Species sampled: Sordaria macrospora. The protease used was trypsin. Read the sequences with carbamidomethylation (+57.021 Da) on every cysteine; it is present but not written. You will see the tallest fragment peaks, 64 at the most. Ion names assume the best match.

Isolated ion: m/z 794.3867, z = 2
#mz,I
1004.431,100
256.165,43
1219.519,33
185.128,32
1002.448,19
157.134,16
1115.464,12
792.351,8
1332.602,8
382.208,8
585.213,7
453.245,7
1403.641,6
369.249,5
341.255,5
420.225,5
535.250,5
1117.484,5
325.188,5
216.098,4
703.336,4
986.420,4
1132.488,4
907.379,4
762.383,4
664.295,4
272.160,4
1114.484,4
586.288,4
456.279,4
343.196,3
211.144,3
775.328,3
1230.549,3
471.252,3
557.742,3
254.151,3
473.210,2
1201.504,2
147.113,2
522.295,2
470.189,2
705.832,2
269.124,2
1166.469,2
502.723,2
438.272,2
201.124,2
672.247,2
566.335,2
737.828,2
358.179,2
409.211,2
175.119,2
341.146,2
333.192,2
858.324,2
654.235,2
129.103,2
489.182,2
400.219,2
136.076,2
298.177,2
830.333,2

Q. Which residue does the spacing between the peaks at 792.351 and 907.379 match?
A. Subtraction gives 115.028, which matches the residue mass of aspartate (D) (115.027).

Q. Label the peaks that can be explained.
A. 129.103 y1-H2O; 147.113 y1; 157.134 a2; 185.128 b2; 201.124 internal LS; 216.098 internal SQ; 254.151 internal ALS-H2O; 256.165 b3; 272.160 internal ALS; 333.192 y2; 341.146 internal QPD; 341.255 a4; 369.249 b4; 400.219 internal ALSQ; 420.225 y3; 438.272 b5-H2O; 456.279 b5; 470.189 internal PDQE; 502.723 y8(2+); 535.250 y4; 557.742 y9-H2O(2+); 585.213 internal PDQED; 664.295 y5; 672.247 internal PDQEDS; 775.328 y6-NH3; 792.351 y6; 907.379 y7; 986.420 y8-H2O; 1004.431 y8; 1114.484 y9-H2O; 1115.464 y9-NH3; 1132.488 y9; 1201.504 y10-H2O; 1219.519 y10; 1332.602 y11; 1403.641 y12

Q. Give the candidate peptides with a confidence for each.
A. ALALSQPDQEDSWK
Reliability: secure
Apparently also in the isolation window: LPM[Oxidation]LDPSDTPSGADR [z=2] - 175.119 y1; 211.144 b2; 358.179 b3; 586.288 b5; 703.336 y7; 1002.448 y10